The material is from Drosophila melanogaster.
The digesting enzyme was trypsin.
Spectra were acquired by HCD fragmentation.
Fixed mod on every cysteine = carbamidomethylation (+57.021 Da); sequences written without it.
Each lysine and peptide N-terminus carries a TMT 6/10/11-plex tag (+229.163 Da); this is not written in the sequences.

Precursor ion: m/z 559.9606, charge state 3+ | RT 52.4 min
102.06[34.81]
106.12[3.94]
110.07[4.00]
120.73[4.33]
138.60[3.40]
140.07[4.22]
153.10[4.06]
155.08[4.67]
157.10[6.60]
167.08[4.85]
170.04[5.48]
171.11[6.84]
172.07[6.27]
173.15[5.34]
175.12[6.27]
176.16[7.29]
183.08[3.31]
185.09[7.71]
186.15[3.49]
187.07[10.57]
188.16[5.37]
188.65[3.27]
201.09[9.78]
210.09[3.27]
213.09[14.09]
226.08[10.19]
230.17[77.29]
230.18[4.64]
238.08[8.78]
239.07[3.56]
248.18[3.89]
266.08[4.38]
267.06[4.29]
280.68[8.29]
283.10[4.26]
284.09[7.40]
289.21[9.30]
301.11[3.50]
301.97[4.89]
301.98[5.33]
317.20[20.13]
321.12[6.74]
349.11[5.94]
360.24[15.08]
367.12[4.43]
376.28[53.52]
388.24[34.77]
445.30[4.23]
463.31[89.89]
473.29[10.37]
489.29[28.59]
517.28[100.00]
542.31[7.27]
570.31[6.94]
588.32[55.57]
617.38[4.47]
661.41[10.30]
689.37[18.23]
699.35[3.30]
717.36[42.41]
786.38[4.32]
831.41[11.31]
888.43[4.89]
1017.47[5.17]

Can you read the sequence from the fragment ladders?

Precursor: m/z 559.9606; charge: 3+; neutral mass: 1676.860 Da.

We read the y series from the C-terminus, starting from water plus a proton (19.018):
y1 376.28: +357.26 = K(+229.16)
y2 463.31: +87.03 = S
y4 661.41: +198.10 = a gap, perhaps P + T
Last y -> MH+ (whole peptide): 1016.46 = a gap, left open

Reading the b ions from the N-terminus, with a proton (1.007) as the start:
b1 317.20: +316.19 = S with the terminal +229.16
b2 388.24: +71.04 = A
b3 517.28: +129.04 = E
b4 588.32: +71.04 = A
b5 717.36: +129.04 = E
b6 831.41: +114.05 = N
b7 888.43: +57.02 = G
b8 1017.47: +129.04 = E

These singly charged ions give only part of the sequence: SAEAENGE[gap 198.10]SK.

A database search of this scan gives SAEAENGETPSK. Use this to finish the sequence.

TP weighs 198.100, for the gap of 198.10.
The whole peptide comes to 1676.862 Da, against 1676.860 measured.

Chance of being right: 99%
Fragment annotation: Imm-E = 102.06 | PS-CO internal = 157.10 | PS-H2O internal = 167.08 | NG internal = 172.07 | AE-H2O internal = 183.08 | PS internal = 185.09 | GE internal = 187.07 | AE internal = 201.09 | intact tag = 230.17 | y3++ = 280.68 | ENG-H2O internal = 283.10 | a1 = 289.21 | ENG internal = 301.11 | b1 = 317.20 | a2 = 360.24 | y1 = 376.28 | b2 = 388.24 | y2-H2O = 445.30 | y2 = 463.31 | a3 = 489.29 | b3 = 517.28 | b4-H2O = 570.31 | b4 = 588.32 | y4 = 661.41 | a5 = 689.37 | b5-H2O = 699.35 | b5 = 717.36 | b6 = 831.41 | b7 = 888.43 | b8 = 1017.47